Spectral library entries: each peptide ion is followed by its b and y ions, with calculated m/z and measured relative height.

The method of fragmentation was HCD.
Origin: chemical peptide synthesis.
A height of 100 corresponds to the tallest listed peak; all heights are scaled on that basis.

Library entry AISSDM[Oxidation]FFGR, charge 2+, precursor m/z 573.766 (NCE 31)
175.119 3 = y1
185.128 39 = b2
232.140 12 = y2
272.160 6 = b3
337.160 2 = y5(2+)
359.193 1 = b4
379.209 13 = y3
394.673 4 = y6(2+)
438.189 4 = y7(2+)
481.705 6 = y8(2+)
526.277 18 = y4
538.247 1 = y9(2+)
673.313 16 = y5
788.340 17 = y6
875.372 22 = y7
962.404 100 = y8
1075.488 1 = y9

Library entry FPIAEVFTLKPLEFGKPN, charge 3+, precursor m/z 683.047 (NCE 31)
133.061 1 = y1
230.114 100 = y2
245.128 44 = b2
346.174 1 = y6(2+)
358.208 18 = y3
358.213 18 = b3
402.716 1 = y7(2+)
415.230 9 = y4
429.250 12 = b4
451.243 37 = y8(2+)
515.290 11 = y9(2+)
558.292 9 = b5
562.298 12 = y5
571.832 2 = y10(2+)
573.832 1 = b10(2+)
622.356 6 = y11(2+)
622.358 6 = b11(2+)
657.361 15 = b6
678.900 1 = b12(2+)
691.341 10 = y6
695.890 12 = y12(2+)
743.421 1 = b13(2+)
745.424 8 = y13(2+)
804.425 8 = y7
804.429 8 = b7
809.946 9 = y14(2+)
816.955 1 = b14(2+)
845.464 34 = y15(2+)
845.466 34 = b15(2+)
901.478 39 = y8
902.006 18 = y16(2+)
905.477 3 = b8
909.514 2 = b16(2+)
950.533 5 = y17(2+)
1018.561 3 = b9
1029.573 6 = y9
1142.657 2 = y10
1146.656 1 = b10
1243.704 3 = y11
1243.708 3 = b11
1390.773 3 = y12
1485.835 1 = b13
1489.841 1 = y13

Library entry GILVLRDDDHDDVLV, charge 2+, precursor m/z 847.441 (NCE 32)
171.113 4 = b2
231.170 2 = y2
284.197 7 = b3
383.265 2 = b4
567.799 4 = b10(2+)
625.312 13 = b11(2+)
682.826 100 = b12(2+)
732.360 21 = b13(2+)
788.902 3 = b14(2+)
882.504 5 = b8
997.531 6 = b9

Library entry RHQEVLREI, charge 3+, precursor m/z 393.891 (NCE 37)
132.102 6 = y1
147.587 76 = b2(2+)
211.617 42 = b3(2+)
261.145 4 = y2
276.138 17 = b4(2+)
294.167 100 = b2
325.672 2 = b5(2+)
382.214 14 = b6(2+)
417.246 73 = y3
422.226 31 = b3
530.330 88 = y4
551.268 29 = b4
629.398 53 = y5
650.337 6 = b5
758.441 27 = y6
886.499 5 = y7

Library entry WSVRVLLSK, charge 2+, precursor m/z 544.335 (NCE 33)
147.113 100 = y1
234.145 96 = y2
274.119 7 = b2
314.682 2 = b5(2+)
347.229 22 = y3
371.224 12 = b6(2+)
407.779 6 = y7(2+)
427.766 5 = b7(2+)
460.313 7 = y4
471.282 5 = b8(2+)
529.288 12 = b4
559.381 6 = y5
628.357 11 = b5
715.482 8 = y6
741.441 49 = b6
814.551 14 = y7
854.525 95 = b7
901.583 40 = y8
941.557 47 = b8

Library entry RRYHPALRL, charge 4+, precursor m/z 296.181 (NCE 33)
157.108 35 = b2(2+)
205.115 4 = b4(3+)
236.150 3 = y6(3+)
238.640 6 = b3(2+)
285.192 7 = y5(2+)
288.203 43 = y2
307.169 31 = b4(2+)
313.210 5 = b2
355.696 3 = b5(2+)
391.214 2 = b6(2+)
401.287 34 = y3
472.324 100 = y4
476.273 32 = b3
569.377 12 = y5